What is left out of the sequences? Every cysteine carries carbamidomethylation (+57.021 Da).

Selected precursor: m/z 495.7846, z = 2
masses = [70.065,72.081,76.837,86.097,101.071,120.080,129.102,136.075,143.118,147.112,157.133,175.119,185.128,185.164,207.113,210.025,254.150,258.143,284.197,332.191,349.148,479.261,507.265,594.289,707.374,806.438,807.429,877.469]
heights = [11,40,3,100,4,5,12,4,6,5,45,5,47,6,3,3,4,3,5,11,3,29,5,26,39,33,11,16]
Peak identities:
86.097  L/I immonium
185.128  b2
157.133  a2
72.081  V immonium
707.374  y6
806.438  y7
479.261  y4
594.289  y5
877.469  y8
129.102  y1-18
332.191  y3
284.197  b3
147.112  y1
120.080  F immonium
101.071  Q immonium
258.143  y2-17
Best match: LAVLDFGQK
Posterior probability: 0.99
Other candidates: n/a
Mods: none
Formula: C46H75N11O13
Calculated monoisotopic mass: 989.5546 Da
Precursor mass error: +0.1 ppm
Bonds covered: 7 of 8
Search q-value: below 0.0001
Protein match: Branched-chain amino acid ABC transporter ATPase (RAM_31495, A0A9R0UBE2)
Taxon: Amycolatopsis mediterranei
Observed mass: 989.555 Da

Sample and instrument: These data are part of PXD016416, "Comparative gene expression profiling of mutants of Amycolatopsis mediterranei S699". The sample derives from Amycolatopsis mediterranei S699. Recorded for this sample: material: cells. For digestion, trypsin was used. Tandem mass spectra were obtained on Q Exactive.